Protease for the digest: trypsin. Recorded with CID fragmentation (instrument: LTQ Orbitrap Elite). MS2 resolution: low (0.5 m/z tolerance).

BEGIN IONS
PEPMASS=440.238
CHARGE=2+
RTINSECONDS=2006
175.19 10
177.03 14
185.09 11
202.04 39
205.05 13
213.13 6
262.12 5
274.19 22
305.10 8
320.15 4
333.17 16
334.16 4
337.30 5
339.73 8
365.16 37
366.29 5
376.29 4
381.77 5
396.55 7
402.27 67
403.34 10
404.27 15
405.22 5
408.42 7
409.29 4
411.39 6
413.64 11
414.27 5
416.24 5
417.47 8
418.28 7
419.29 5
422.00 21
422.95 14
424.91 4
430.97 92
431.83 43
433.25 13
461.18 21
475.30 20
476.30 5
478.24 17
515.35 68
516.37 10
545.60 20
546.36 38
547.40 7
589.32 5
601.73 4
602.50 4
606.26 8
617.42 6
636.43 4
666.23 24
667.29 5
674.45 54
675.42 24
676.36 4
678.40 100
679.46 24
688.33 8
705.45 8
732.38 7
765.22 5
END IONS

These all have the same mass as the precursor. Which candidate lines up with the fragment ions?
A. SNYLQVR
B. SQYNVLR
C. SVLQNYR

SNYLQVR, labeled A. Ion matches (b and y): 12 for A, 4 for B and 3 for C.

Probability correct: 99%
Fragment ions: 175.19 (y1), 185.09 (b2-NH3), 202.04 (b2), 274.19 (y2), 339.73 (y5^2), 365.16 (b3), 366.29 (b3 13C), 402.27 (y3), 403.34 (y3 13C), 430.97 (precursor-H2O^2), 461.18 (b4-NH3), 478.24 (b4), 515.35 (y4), 516.37 (y4 13C), 589.32 (b5-NH3), 606.26 (b5), 678.40 (y5), 679.46 (y5 13C), 688.33 (b6-NH3), 705.45 (b6)